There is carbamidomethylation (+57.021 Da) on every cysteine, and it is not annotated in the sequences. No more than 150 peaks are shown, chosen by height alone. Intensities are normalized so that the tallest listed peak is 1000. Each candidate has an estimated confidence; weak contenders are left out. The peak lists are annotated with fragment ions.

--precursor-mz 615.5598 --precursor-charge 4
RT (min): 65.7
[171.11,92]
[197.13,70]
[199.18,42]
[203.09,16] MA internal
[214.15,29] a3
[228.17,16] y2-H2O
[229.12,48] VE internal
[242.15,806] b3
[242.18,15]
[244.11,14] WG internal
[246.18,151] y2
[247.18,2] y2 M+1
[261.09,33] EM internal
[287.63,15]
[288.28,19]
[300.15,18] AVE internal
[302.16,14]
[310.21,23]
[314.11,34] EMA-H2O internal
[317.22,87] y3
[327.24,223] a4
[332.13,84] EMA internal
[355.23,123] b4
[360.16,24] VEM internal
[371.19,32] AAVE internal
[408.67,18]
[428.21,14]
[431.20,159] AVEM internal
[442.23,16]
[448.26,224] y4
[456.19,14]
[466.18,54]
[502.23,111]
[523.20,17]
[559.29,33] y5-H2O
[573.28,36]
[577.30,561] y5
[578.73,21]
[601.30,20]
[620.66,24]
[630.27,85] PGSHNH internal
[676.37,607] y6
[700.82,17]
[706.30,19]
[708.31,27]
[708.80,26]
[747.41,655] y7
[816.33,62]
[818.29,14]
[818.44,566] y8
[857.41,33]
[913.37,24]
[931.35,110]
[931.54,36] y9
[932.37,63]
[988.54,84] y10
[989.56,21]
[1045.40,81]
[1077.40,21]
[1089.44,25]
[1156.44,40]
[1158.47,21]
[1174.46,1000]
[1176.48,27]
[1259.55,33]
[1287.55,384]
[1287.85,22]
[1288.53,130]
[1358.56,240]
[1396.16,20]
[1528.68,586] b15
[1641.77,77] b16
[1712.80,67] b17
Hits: {"AGLIPGSHNHGEDWGLAAVEMAVK": 0.90}
Mods: none; Formula: C108H167N31O33S; Mass error: +1.5 ppm; Bonds covered: 11 of 23; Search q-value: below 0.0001; Source protein: 6,7-dimethyl-8-ribityllumazine synthase (SMACR_04237, A0A8S8ZM58); Organism: Sordaria macrospora; Stretches of unproven order: A1-L3, P5-W14, V23-K24

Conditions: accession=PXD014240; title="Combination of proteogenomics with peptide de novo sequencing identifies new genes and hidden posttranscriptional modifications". Sampled organism(s): Sordaria macrospora. Experimental condition: strain: R19027 (wild type); genotype: wild type; genome: PRJNA391581; material: mycelium; time: 7 days; medium: BMM liquid medium; method: trypsin digestion, pH 8. Enzyme used for proteolysis: trypsin.